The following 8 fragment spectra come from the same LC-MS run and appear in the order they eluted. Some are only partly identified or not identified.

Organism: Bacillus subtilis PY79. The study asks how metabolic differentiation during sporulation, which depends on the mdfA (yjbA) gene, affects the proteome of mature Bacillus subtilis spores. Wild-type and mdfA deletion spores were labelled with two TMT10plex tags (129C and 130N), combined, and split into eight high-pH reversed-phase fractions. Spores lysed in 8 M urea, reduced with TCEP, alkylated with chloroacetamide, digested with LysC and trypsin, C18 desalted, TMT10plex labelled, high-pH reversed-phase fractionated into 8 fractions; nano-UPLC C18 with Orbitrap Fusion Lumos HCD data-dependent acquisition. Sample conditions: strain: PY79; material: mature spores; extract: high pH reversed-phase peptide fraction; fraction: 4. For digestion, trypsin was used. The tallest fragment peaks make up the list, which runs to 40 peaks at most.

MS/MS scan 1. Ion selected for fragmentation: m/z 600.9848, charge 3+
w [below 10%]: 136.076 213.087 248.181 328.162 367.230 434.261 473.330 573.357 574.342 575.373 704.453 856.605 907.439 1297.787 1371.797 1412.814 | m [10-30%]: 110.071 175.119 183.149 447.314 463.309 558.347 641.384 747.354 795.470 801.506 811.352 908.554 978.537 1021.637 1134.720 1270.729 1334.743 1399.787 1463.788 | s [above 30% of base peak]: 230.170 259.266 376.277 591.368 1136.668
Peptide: [TMT6plex]-FGM[Oxidation]DDSTPIQSK[TMT6plex] via the M+1 peak
Probability: 0.99
Other contenders: none close
Fragment matches:
376.28 y1
591.37 y3
230.17 whole tag
463.31 y2
747.35 b5-CH4SO
801.51 y5
811.35 b5
573.36 y3-H2O
574.34 y3-NH3
704.45 y4
434.26 b2

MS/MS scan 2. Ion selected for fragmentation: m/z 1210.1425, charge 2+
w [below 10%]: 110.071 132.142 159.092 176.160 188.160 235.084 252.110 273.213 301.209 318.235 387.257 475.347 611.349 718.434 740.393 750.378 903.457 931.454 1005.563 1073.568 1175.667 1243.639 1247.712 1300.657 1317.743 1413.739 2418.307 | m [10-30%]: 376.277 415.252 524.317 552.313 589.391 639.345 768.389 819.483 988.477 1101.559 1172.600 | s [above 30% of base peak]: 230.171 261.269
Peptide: [TMT6plex]-ANHSEYGLAAGLWTENVK[TMT6plex] via the M+1 peak
Probability: 0.99
Other contenders: none close
Fragment matches:
230.17 whole tag
988.48 b7
376.28 y1
415.25 b2
768.39 b5
552.31 b3
1172.60 b9
524.32 a3
639.35 b4
1101.56 b8
589.39 y3
819.48 y5
301.21 b1
1073.57 a8
475.35 y2
903.46 a6
931.45 b6
1300.66 b11
1005.56 y6
740.39 a5
718.43 y4
611.35 a4
1243.64 b10
273.21 a1
2418.31 precursor
387.26 a2
1317.74 y10
159.09 imm W
750.38 b5-H2O
252.11 internal-NH
1413.74 b12
110.07 imm H
1175.67 y8

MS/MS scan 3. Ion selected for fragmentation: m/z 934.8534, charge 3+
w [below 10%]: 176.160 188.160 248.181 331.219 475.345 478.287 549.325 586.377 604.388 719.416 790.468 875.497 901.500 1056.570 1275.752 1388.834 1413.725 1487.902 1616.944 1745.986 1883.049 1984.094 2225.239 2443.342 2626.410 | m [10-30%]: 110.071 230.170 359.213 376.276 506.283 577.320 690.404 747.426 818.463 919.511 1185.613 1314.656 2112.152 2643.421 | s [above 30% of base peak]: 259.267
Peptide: [TMT6plex]-EFALGATHEEVITSLVRDEVK[TMT6plex] via the M+1 peak
Probability: 0.99
Other contenders: none close
Fragment matches:
230.17 whole tag
1314.66 b10
577.32 b3
359.21 b1
506.28 b2
1185.61 b9
919.51 b7
747.43 b5
110.07 imm H
818.46 b6
690.40 b4
2112.15 y17
376.28 y1
1413.73 b11
331.22 a1
1883.05 y14
604.39 y3
1616.94 y12
901.50 b7-H2O
2225.24 y18
1275.75 y9
1388.83 y10
478.29 a2
1487.90 y11
549.33 a3
1984.09 y15
475.35 y2
719.42 y4
1056.57 b8
2443.34 y20
1745.99 y13
586.38 y3-H2O
790.47 a6

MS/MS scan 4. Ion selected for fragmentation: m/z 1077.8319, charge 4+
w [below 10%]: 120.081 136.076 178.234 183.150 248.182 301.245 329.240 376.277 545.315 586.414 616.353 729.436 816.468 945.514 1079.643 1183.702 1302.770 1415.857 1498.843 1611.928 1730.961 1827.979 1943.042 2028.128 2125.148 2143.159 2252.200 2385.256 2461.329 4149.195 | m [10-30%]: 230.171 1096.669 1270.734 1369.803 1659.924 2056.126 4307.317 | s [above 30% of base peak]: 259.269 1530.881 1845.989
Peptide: [TMT6plex]-VSEALSEK[TMT6plex]LDEADPISQNYFLEVSSPGAERPLK[TMT6plex] via the M+2 peak
Probability: 0.95
Other contenders: none close
Fragment matches:
1845.99 b13
1530.88 b10
230.17 whole tag
1096.67 y8
1270.73 y10
2056.13 b15
1369.80 y11
1659.92 b11
1943.04 b14
1611.93 y13
1730.96 b12
1302.77 b8
1498.84 y12
136.08 imm Y
586.41 y3
376.28 y1
329.24 b1
1827.98 b13-H2O
2461.33 y20
616.35 b4
1183.70 y9
1415.86 b9
545.32 b3
2385.26 b18
729.44 b5
816.47 b6
301.25 a1
2125.15 b16-H2O
2028.13 a15
120.08 imm F
945.51 b7
2143.16 b16
1079.64 y8-NH3

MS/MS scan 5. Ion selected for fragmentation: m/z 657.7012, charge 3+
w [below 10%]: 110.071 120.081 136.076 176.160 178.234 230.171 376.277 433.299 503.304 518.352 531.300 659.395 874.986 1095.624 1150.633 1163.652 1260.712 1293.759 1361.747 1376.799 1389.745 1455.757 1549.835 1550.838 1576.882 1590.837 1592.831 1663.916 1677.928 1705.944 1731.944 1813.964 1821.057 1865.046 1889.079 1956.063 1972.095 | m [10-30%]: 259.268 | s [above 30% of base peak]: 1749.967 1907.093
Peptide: [TMT6plex]-TAEM[Oxidation]VVAIIEEAAK[TMT6plex] with a sodium ion in place of a proton (+21.982 Da); the site is not settled
Probability: 0.30
Other contenders: none close
Fragment matches:
230.17 whole tag
376.28 y1
1293.76 y10
1376.80 y11-CH4SO
1576.88 y13-CH4SO
518.35 y3
531.30 b3
1389.75 b11-CH4SO
1095.62 y8
1260.71 b10-CH4SO
503.30 a3

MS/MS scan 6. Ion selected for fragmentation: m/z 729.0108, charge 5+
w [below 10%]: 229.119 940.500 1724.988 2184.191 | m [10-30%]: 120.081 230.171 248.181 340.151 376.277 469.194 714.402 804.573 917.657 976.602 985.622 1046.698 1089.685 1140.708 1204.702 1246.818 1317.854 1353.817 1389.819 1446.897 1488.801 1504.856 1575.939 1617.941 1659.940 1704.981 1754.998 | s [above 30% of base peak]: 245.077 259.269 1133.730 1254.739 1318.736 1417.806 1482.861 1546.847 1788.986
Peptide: [TMT6plex]-K[TMT6plex]M[Oxidation]LELDNVELEFEEEALSEIAK[TMT6plex]K[TMT6plex] via the M+1 peak
Probability: 0.99
Other contenders: none close
Fragment matches:
1546.85 b9
1318.74 b7
1133.73 y6
1417.81 b8
1788.99 b11
1482.86 b9-CH4SO
1204.70 b6
1246.82 y7
230.17 whole tag
1659.94 b10
1317.85 y8
1140.71 b6-CH4SO
376.28 y1
120.08 imm F
917.66 y4
1575.94 y10
1446.90 y9
1046.70 y5
804.57 y3
1353.82 b8-CH4SO
1704.98 y11
1089.69 b5
1389.82 a8
1724.99 b11-CH4SO
229.12 internal-LD

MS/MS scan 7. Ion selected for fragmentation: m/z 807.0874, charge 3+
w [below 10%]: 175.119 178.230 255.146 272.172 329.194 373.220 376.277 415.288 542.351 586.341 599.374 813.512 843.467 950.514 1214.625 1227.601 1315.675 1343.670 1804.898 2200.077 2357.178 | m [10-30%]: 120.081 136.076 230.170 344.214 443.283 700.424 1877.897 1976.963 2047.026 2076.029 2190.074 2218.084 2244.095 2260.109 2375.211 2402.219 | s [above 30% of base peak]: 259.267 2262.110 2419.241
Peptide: [TMT6plex]-NVVGTYSIEEFVQSLETPR + a sodium ion in place of a proton (+21.982 Da) (site open)
Probability: 0.90
Other contenders: none close
Fragment matches:
2419.24 precursor
1976.96 y17
230.17 whole tag
344.21 b1
1877.90 y16
2076.03 y18
2047.03 b16
120.08 imm F
443.28 b2
136.08 imm Y
700.42 b5
175.12 y1
255.15 y2-NH3
272.17 y2
415.29 a2
373.22 y3
542.35 b3
1804.90 b14
1343.67 b10
950.51 b7
599.37 b4
1227.60 y10
1315.68 a10

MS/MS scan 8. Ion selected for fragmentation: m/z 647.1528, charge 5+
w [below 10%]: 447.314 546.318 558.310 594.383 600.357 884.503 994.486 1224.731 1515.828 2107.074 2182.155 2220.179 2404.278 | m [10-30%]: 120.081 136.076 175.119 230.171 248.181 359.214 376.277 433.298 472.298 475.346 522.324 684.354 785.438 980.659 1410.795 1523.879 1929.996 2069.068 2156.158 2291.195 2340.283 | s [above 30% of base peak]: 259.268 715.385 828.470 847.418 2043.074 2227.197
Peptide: [TMT6plex]-ELQDIIAILGM[Oxidation]DELGEEDK[TMT6plex]LVVHR and a sodium ion in place of a proton (+21.982 Da), position not fixed by the fragments
Probability: 0.90
Other contenders: none close
Fragment matches:
715.39 b4
2227.20 y18-CH4SO
2043.07 y16-CH4SO
828.47 b5
2340.28 y19-CH4SO
1930.00 y15-CH4SO
2156.16 y17-CH4SO
230.17 whole tag
1410.80 y10
980.66 y6
2291.20 y18
175.12 y1
472.30 b2
359.21 b1
1523.88 y11
600.36 b3
2404.28 y19
2107.07 y16
1515.83 b12-CH4SO
1224.73 y8